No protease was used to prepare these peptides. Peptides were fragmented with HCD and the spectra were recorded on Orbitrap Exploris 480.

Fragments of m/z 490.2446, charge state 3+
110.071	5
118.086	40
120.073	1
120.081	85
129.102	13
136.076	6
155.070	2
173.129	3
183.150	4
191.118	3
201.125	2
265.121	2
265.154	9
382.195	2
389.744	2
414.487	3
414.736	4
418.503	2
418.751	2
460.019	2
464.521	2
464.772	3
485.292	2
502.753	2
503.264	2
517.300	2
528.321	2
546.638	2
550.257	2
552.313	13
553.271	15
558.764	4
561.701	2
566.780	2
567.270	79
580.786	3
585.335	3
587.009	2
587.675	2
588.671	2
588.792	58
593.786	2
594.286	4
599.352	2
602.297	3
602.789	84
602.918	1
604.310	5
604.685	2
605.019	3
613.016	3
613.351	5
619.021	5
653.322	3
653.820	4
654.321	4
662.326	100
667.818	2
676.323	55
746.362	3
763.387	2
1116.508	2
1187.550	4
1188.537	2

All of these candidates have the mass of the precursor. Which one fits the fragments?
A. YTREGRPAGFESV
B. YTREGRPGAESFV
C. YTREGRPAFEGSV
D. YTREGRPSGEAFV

Choice D (YTREGRPSGEAFV). Tally of matched b and y ions: 7 for A, 9 for B, 7 for C and 11 for D.

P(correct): 99%
Peak labels: y1 118.09; y2 265.15; y12²⁺ 653.32; b2 265.12; b4 550.26; b6 763.39; b6²⁺ 382.20; b9²⁺ 502.75; b10²⁺ 567.27; b11²⁺ 602.79; b12²⁺ 676.32; b6-NH3 746.36; b10-NH3 1116.51; b10-NH3²⁺ 558.76; b11-NH3 1187.55; b11-H2O²⁺ 593.79; b11-NH3²⁺ 594.29; b12-NH3²⁺ 667.82; Imm-F 120.08; Imm-Y 136.08; y12²⁺ M+1 653.82; y12²⁺ M+2 654.32